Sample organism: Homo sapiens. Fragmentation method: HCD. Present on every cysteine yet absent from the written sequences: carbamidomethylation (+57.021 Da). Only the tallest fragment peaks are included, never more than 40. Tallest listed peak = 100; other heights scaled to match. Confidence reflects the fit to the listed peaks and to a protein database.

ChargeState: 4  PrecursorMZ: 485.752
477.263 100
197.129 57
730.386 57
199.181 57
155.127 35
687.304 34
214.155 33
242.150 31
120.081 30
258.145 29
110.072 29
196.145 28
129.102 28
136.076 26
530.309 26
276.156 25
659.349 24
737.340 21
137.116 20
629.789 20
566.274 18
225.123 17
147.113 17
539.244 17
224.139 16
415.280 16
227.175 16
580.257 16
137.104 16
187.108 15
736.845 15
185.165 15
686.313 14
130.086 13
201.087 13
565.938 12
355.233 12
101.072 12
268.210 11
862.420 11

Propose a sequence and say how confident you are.
  ILQIVDVCHDVEKDEK - 99%

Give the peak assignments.
y1 at 147.113, y2 at 276.156, y7 at 862.420, y9^2 at 580.257, y10^2 at 629.789, y11^2 at 687.304, y12^2 at 736.845, b2 at 227.175, b3 at 355.233, y1-H2O at 129.102, y1-NH3 at 130.086, y2-H2O at 258.145, a2 at 199.181, Q immonium at 101.072, H immonium at 110.072, y12^2 isotope at 737.340